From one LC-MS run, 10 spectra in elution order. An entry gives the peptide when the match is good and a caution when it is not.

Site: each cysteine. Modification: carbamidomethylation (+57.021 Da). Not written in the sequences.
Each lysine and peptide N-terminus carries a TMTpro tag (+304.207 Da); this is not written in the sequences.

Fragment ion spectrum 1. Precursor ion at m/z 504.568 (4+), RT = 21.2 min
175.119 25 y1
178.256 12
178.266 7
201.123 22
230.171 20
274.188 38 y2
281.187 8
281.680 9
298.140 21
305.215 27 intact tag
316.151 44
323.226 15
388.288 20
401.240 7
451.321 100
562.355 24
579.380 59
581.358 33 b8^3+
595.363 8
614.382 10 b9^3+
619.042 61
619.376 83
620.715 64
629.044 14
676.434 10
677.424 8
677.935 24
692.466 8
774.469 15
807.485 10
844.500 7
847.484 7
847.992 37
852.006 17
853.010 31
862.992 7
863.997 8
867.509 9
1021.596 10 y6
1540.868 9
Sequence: SKAVGEKEVR
Confidence in the match: 0.90
Explained intensity: 15% | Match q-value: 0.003 | From protein: NADH dehydrogenase [ubiquinone] 1 alpha subcomplex subunit 9, mitochondrial (Ndufa9, Q9DC69) | Neutral mass: 2014.243 Da

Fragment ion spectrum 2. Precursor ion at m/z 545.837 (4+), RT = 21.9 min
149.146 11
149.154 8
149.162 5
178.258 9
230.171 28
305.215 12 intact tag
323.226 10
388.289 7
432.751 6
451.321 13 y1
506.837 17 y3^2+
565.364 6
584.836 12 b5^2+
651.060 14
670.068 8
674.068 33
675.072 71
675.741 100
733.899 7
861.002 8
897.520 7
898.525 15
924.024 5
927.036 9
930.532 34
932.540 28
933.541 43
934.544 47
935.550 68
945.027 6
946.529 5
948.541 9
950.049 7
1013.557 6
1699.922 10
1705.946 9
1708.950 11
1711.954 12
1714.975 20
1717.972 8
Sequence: GMKQDEKK
Confidence in the match: 0.90
Explained intensity: 7% | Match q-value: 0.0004 | From protein: Myosin-binding protein C, cardiac-type (Mybpc3, O70468) | Neutral mass: 2179.319 Da

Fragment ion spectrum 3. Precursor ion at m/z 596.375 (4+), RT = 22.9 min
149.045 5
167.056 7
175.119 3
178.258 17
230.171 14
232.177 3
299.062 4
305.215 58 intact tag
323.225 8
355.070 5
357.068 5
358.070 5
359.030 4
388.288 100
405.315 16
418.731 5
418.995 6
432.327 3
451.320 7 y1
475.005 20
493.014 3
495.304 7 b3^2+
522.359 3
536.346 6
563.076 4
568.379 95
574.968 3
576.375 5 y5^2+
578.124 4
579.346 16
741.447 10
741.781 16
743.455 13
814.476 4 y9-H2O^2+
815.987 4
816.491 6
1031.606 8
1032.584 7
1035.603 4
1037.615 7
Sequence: KHDLEGPNKK
Confidence in the match: 0.90
Explained intensity: 16% | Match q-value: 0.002 | From protein: Spectrin beta chain (Sptb, Q3UGX2) | Neutral mass: 2381.471 Da

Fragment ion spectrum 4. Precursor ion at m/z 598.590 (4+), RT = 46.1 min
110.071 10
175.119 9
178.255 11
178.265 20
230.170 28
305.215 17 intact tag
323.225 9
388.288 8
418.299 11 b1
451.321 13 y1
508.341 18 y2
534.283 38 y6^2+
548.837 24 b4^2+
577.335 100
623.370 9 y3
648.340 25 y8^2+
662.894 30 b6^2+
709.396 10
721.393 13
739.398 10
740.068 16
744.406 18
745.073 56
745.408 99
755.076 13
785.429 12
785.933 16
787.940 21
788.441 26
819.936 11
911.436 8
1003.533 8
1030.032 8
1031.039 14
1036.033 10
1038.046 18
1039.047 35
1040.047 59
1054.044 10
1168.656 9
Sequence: IMKDLDQCRDGK
Confidence in the match: 0.99
Explained intensity: 21% | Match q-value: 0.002 | From protein: Protein S100-A10 (S100a10, P08207) | Neutral mass: 2390.331 Da

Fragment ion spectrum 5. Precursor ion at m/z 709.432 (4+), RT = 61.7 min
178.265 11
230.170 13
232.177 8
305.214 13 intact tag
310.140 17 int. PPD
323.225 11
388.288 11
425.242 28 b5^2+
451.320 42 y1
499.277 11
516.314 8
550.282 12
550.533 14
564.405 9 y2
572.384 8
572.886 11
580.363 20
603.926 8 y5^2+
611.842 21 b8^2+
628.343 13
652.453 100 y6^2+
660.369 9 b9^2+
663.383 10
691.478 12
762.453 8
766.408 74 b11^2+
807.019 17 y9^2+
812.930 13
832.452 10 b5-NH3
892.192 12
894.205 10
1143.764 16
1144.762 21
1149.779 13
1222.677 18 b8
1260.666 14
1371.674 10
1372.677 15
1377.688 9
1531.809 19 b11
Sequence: TTARDPIYPPDPPIKLK
Confidence in the match: 0.90
Explained intensity: 55% | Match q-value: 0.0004 | From protein: Titin (Ttn, A2ASS6) | Neutral mass: 2833.699 Da

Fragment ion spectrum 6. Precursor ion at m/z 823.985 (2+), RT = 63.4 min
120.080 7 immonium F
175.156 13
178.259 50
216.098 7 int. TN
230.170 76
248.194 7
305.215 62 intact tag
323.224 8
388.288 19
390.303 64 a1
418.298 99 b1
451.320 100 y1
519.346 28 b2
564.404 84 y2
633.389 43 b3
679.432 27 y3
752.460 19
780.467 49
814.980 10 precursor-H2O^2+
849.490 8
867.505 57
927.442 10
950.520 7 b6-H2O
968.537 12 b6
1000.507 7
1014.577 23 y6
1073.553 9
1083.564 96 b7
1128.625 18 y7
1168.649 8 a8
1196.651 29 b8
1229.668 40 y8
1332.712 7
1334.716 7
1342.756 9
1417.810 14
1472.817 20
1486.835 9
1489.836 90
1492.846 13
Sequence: ITNFSTDIK
Confidence in the match: 0.99
Explained intensity: 60% | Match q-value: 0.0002 | From protein: Plastin-2 (Lcp1, Q61233) | Neutral mass: 1645.955 Da

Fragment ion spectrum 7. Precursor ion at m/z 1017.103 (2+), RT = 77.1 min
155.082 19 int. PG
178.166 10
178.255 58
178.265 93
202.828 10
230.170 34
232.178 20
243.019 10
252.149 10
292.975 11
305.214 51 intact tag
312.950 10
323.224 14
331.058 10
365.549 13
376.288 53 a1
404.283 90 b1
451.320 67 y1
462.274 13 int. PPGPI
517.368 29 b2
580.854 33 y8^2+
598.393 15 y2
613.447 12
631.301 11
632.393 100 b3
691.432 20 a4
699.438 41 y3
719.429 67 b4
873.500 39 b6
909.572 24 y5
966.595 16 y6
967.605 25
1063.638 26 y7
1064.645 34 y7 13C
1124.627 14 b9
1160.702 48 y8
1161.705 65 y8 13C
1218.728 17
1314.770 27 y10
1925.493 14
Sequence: VLDSPGPPGPITFK
Confidence in the match: 0.99
Explained intensity: 70% | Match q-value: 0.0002 | From protein: Titin (Ttn, A2ASS6) | Neutral mass: 2032.191 Da

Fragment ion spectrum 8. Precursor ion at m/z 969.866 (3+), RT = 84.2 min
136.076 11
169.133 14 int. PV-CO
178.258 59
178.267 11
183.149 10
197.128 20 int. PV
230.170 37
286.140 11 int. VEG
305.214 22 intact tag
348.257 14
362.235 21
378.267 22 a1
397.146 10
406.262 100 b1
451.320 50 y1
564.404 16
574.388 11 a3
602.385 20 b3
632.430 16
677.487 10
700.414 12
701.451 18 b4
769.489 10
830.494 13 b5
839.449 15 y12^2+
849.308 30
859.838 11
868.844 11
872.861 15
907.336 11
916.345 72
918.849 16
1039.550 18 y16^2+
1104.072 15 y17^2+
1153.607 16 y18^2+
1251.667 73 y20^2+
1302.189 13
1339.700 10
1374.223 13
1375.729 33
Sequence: TPVVEGLTEGEEEELRAELAK
Confidence in the match: 0.90
Explained intensity: 48% | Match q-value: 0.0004 | From protein: Tumor protein D54 (Tpd52l2, Q9CYZ2) | Neutral mass: 2906.576 Da

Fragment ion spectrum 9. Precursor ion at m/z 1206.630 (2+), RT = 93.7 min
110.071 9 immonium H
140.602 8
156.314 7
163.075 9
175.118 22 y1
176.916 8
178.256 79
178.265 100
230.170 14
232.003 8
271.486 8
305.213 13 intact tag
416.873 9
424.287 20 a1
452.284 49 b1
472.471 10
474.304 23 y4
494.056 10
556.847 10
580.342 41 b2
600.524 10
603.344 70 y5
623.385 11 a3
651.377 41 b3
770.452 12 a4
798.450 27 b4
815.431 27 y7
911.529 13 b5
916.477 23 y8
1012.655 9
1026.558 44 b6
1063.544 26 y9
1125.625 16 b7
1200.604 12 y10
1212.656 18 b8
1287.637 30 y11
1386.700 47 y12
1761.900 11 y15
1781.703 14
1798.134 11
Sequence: FQAFLDVSHFTPDEVTVR
Confidence in the match: 0.99
Explained intensity: 65% | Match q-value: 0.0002 | From protein: Heat shock protein beta-2 (Hspb2, Q99PR8) | Neutral mass: 2411.245 Da

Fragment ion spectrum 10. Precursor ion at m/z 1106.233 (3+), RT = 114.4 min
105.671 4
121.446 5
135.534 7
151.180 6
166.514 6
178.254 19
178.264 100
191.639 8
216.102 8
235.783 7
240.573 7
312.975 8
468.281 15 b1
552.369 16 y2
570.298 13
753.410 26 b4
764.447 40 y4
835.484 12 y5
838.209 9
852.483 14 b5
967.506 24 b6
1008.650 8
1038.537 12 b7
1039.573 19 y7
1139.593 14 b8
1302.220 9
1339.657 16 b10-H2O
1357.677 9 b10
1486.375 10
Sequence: YLGDVDATMSILDISM(ox)MTGFAPDTK
Confidence in the match: 0.50
Next best: YLGDVDATMSILDISMM(ox)TGFAPDTK (0.40)
The peaks do not settle the modification site.
From protein: Complement C3 (C3, P01027) | Neutral mass: 3315.677 Da

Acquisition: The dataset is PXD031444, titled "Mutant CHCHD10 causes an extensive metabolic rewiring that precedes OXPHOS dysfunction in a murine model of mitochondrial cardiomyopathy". The biological material was derived from Mus musculus. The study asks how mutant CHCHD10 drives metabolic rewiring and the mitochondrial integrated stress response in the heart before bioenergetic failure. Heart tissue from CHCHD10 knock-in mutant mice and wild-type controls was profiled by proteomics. The sample: material: heart. For digestion, trypsin was used. Acquisition: HCD on Orbitrap Fusion Lumos.